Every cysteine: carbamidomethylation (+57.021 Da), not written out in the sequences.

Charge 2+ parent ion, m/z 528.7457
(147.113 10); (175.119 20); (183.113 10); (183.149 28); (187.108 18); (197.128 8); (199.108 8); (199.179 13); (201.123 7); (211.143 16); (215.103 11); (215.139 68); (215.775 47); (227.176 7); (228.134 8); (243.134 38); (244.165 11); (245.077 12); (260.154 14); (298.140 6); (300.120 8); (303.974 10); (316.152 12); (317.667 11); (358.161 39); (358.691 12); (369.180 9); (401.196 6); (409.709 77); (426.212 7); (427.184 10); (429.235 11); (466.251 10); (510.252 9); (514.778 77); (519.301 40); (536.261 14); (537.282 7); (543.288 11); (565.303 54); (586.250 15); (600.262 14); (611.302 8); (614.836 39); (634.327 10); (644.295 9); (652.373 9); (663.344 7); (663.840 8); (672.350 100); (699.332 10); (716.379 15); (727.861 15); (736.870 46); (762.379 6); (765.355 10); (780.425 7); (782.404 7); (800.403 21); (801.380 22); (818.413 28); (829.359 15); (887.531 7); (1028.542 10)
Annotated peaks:
829.359 → y6
586.250 → y4
147.113 → y1
765.355 → y6-CH4SO
228.134 → b2
ID: LNGWYM[+15.9949]EK
Match confidence: 0.90
Modifications: oxidation on M6 | Error: +2.1 ppm | Intensity explained: 5% | Cleavages seen: 3 of 7 | Protein match: Proteasome adapter and scaffold protein ECM29 (ECPAS, A0A3Q1MHX1) | Protein positions: 1458-1465 | Measured neutral mass: 1055.477 Da
Probably co-isolated: IEDVTPIPSDSTRR/3 at m/z 529.28, with y1 175.119, b2 243.134, b3 358.161, y4 519.301, y5 634.327, y7 818.413, y9 1028.542

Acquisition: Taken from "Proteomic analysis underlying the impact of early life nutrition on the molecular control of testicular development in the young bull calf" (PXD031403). Species of origin: Bos taurus. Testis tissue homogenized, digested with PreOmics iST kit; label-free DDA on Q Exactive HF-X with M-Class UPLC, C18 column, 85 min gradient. Digestion was done with trypsin. Fragmentation technique: HCD.